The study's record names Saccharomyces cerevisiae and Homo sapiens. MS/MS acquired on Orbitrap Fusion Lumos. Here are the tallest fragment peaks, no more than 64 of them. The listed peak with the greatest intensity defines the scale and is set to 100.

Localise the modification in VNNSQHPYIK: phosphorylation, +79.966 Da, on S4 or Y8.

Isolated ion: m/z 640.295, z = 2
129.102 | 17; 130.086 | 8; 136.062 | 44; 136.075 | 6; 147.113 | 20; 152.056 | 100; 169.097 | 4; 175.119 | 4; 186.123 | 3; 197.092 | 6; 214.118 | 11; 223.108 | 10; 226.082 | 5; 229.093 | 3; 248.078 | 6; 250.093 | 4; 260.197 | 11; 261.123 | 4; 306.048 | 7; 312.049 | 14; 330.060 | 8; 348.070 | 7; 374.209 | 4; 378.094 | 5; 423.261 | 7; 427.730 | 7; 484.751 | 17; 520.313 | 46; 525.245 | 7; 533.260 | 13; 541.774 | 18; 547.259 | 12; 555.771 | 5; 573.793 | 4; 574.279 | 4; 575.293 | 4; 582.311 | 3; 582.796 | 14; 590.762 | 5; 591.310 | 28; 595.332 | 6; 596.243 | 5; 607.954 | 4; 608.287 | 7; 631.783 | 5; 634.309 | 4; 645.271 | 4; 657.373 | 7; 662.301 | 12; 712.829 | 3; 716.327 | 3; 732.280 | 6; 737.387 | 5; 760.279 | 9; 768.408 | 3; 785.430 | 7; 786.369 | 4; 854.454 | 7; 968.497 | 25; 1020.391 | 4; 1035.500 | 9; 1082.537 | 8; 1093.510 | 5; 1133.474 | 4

The modification resides on S4; written in full, VNNS[+79.9663]QHPYIK. The signal assigned to y3+ at 423.261, y4+ at 520.313 and b6+ at 760.279 is compatible with S4 and not with Y8.

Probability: 99%
Peak assignments:
129.102	y1-H2O+
130.086	y1-NH3+
136.075	immonium Y
147.113	y1+
186.123	a2+
197.092	b2-NH3+
214.118	b2+
229.093	internal NN
260.197	y2+
261.123	internal PY
374.209	internal PYI
423.261	y3+
427.730	y7-H3PO4++
484.751	y8-H3PO4++
520.313	y4+
525.245	b5-H3PO4+
541.774	y9-H3PO4++
590.762	y9++
591.310	precursor-H3PO4++
631.783	precursor-NH3++
657.373	y5+
662.301	b6-H3PO4+
732.280	a6+
760.279	b6+
768.408	y6-NH3+
785.430	y6+
854.454	y7-H3PO4+
968.497	y8-H3PO4+
1020.391	b8+
1035.500	b9-H3PO4+
1082.537	y9-H3PO4+
1133.474	b9+